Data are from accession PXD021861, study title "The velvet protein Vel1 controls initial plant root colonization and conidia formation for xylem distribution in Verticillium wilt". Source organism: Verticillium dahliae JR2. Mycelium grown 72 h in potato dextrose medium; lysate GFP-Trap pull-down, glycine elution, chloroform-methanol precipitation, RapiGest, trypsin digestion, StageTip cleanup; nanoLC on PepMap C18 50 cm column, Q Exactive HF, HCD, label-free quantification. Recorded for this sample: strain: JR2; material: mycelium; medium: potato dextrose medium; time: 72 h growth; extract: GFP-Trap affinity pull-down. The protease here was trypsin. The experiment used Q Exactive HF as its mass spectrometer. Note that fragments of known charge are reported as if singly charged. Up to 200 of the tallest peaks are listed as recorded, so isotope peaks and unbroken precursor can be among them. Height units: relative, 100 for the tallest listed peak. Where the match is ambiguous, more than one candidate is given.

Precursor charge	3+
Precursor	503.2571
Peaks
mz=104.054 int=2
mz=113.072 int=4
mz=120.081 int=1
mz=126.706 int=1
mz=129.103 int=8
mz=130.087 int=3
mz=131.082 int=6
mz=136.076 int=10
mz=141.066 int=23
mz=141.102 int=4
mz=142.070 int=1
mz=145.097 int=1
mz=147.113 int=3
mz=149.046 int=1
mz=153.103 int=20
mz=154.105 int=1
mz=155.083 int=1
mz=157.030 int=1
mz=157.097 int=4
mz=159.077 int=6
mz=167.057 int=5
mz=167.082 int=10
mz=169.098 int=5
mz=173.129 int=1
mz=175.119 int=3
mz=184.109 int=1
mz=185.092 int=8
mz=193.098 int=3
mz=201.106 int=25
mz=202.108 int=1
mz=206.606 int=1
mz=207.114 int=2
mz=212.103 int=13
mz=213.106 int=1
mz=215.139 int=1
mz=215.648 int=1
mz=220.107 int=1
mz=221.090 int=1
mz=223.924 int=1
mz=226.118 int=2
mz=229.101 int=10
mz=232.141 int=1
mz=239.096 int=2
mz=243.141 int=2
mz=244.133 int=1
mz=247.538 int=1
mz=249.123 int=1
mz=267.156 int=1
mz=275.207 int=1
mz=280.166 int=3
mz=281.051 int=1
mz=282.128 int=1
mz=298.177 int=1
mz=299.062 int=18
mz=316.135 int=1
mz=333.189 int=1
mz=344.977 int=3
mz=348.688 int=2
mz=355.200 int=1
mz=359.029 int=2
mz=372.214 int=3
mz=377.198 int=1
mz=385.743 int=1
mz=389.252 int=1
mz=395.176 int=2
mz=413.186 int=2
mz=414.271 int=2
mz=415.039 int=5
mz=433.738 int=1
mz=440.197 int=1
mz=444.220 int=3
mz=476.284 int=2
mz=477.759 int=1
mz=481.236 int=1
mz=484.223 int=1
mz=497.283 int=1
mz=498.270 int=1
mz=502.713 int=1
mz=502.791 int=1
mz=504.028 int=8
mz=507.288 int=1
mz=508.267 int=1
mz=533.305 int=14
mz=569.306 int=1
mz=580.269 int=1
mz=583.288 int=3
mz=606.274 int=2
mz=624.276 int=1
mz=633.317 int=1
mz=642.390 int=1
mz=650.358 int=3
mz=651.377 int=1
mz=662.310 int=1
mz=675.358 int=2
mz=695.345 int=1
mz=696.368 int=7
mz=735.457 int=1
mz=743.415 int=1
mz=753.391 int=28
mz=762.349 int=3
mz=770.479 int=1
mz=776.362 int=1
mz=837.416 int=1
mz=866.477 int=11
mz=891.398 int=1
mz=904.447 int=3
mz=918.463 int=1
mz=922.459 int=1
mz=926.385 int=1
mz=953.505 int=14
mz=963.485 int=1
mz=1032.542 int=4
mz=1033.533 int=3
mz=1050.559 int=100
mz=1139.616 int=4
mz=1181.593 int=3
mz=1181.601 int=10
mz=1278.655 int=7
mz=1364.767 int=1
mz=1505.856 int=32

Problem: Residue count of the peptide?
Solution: Residue count: 15.

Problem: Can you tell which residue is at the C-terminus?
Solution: Lysine, symbol K.

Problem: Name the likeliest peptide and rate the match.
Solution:
1. GTAPMPSIGYGSNKK (near certain, 99%)

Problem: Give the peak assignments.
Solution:
mz,ion
104.05,imm. M
129.10,y1-H2O
130.09,y1-NH3
131.08,a2
136.08,imm. Y
141.07,b2-H2O
141.10,AP-CO internal
142.07,b2-H2O M+1
147.11,y1
157.10,PS-CO internal
159.08,b2
167.08,PS-H2O internal
169.10,AP internal
185.09,PS internal
193.10,GY-CO internal
201.11,PM-CO internal
202.11,PM-CO internal M+1
212.10,b3-H2O
213.11,b3-H2O M+1
221.09,GY internal
229.10,PM internal
267.16,y5^2+
275.21,y2
280.17,PSI-H2O internal
298.18,PSI internal
316.14,MPS internal
348.69,y6^2+
355.20,PSIG internal
377.20,y7^2+
389.25,y3
413.19,PMPS internal
433.74,y8^2+
440.20,b5-H2O
476.28,y4
533.31,y5
583.29,PMPSIG internal
624.28,b7-H2O
696.37,y6
753.39,y7
866.48,y8
953.51,y9
1032.54,y10-H2O
1050.56,y10
1181.60,y11
1278.66,y12